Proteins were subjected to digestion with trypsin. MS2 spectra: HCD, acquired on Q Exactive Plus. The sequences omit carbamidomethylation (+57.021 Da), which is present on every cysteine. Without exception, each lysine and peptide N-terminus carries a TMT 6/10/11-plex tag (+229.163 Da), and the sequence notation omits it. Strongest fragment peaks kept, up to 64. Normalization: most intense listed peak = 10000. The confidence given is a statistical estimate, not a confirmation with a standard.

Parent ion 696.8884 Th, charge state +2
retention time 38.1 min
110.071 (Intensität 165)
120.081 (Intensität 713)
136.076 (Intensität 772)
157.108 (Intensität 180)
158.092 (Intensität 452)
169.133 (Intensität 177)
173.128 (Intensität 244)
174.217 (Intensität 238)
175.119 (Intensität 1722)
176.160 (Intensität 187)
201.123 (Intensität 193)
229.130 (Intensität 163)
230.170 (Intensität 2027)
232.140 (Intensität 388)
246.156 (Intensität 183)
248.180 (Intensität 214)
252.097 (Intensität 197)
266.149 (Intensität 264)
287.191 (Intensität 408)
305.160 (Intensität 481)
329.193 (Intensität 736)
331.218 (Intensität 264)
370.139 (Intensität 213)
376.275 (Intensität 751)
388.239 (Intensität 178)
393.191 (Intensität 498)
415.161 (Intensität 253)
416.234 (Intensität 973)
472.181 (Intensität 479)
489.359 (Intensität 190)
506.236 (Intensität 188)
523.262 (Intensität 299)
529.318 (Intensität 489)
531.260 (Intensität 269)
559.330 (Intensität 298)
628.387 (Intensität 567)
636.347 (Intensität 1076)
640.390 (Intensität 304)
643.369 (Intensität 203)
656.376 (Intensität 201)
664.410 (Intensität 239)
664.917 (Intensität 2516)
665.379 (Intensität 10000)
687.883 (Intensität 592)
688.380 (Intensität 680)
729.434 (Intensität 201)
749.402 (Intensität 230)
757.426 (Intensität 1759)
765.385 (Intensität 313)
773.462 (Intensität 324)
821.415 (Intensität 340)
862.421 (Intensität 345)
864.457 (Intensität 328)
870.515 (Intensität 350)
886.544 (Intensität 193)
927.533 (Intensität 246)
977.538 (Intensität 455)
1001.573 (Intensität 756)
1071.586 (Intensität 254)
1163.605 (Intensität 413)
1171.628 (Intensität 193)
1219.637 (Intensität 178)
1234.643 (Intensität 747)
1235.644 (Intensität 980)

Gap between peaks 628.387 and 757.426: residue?
A gap of 129.039 fits glutamate (E), residue mass 129.043.

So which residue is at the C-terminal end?
R, arginine.

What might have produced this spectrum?
GELVEIGGSFR 99%

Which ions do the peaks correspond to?
175.119 = y1 +R; 523.262 = y5; 636.347 = y6 +I; 765.385 = y7 +E; 864.457 = y8 +V; 977.538 = y9 +L; 287.191 = b1 +G; 416.234 = b2 +E; 529.318 = b3 +L; 628.387 = b4 +V; 757.426 = b5 +E; 870.515 = b6 +I; 927.533 = b7 +G; 1071.586 = b9 +GS; 157.108 = y1-18; 158.092 = y1-17; 305.160 = y2-17; 506.236 = y5-17; 388.239 = a2; 729.434 = a5; 687.883 = prec-18^2; 688.380 = prec-17^2; 120.081 = F immonium; 230.170 = whole tag
Probable second peptide in the scan: TVETLLDM[Oxidation]AR, charge 2, m/z 697.38; its peaks: 246.156 = y2; 393.191 = y3; 559.330 = b3; 773.462 = b5; 886.544 = b6; 1001.573 = b7; 1219.637 = b9